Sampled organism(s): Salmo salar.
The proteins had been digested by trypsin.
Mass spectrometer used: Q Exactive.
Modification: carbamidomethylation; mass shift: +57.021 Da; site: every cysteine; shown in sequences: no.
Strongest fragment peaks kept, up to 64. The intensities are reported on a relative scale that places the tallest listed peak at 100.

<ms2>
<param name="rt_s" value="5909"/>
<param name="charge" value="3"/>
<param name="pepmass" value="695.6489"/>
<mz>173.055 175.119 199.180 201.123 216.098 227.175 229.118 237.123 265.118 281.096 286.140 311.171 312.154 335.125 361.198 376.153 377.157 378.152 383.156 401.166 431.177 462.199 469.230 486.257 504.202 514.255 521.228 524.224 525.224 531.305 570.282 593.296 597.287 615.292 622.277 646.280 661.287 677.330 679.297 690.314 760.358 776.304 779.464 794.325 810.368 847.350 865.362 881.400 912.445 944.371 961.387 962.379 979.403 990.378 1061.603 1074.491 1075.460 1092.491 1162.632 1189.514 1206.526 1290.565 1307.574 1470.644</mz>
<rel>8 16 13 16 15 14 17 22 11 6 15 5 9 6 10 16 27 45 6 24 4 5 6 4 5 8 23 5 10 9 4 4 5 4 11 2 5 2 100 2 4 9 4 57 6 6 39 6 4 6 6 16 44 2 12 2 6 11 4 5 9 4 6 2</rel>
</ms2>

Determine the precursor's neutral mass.
2083.925 Da, obtained as 3 × (m/z − 1.00728).

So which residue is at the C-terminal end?
Arginine, symbol R.

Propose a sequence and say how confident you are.
GDLDLTYTNLNADGTCWR 0.99

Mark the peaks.
- y1, 175.119
- y2, 361.198
- y3, 521.228
- y4, 622.277
- y5, 679.297
- y6, 794.325
- y7, 865.362
- y8, 979.403
- y9, 1092.491
- y10, 1206.526
- y11, 1307.574
- y12, 1470.644
- b2, 173.055
- b3, 286.140
- b4, 401.166
- b5, 514.255
- b6, 615.292
- y3-NH3, 504.202
- y5-H2O, 661.287
- y7-H2O, 847.350
- y8-H2O, 961.387
- y8-NH3, 962.379
- y9-NH3, 1075.460
- y10-NH3, 1189.514
- b4-H2O, 383.156
- b6-H2O, 597.287
- b7-H2O, 760.358
- a5, 486.257
- internal DL-CO, 201.123
- internal TN, 216.098
- internal DL, 229.118
- internal TY-CO, 237.123
- internal TY, 265.118